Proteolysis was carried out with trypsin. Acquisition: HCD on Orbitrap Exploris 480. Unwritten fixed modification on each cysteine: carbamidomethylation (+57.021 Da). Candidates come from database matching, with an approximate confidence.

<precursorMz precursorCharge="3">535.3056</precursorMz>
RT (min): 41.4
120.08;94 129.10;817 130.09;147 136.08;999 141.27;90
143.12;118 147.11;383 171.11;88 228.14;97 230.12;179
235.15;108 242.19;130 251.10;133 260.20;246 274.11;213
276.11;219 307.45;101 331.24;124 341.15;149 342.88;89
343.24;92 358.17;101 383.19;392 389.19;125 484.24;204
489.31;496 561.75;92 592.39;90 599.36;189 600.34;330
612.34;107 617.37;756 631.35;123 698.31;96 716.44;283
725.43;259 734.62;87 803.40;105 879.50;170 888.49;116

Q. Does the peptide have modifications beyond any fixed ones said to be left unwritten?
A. Modifications to report: none.

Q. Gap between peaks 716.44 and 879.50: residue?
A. Observed difference: 163.06. Matching residue: tyrosine (Y). Residue mass: 163.06.

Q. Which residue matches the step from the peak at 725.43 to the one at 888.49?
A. They sit 163.06 apart, and that matches tyrosine (Y) (residue mass 163.06).

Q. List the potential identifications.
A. LKTPGIDYVQSAALK (very high, 99%)

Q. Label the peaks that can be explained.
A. y(1)-H2O 129.10 | y(1)-NH3 130.09 | Y immonium 136.08 | int GI-CO 143.12 | y(1) 147.11 | int GI 171.11 | int VQ 228.14 | int SAA 230.12 | b(2) 242.19 | y(2) 260.20 | y(3) 331.24 | b(3) 343.24 | int QSAA 358.17 | int PGID 383.19 | y(5) 489.31 | b(6)-H2O 592.39 | y(6)-H2O 599.36 | y(6)-NH3 600.34 | y(6) 617.37 | y(12) 2+ 631.35 | y(7) 716.44 | b(7) 725.43 | y(8) 879.50 | b(8) 888.49

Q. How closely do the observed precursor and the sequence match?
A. Taking 535.3066 as the calculated m/z, the error equals -2.0 ppm.

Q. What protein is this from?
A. Protein 4.1 homolog isoform X1 (LOC113494423, A0A7E5VJS5), residues 604 to 618.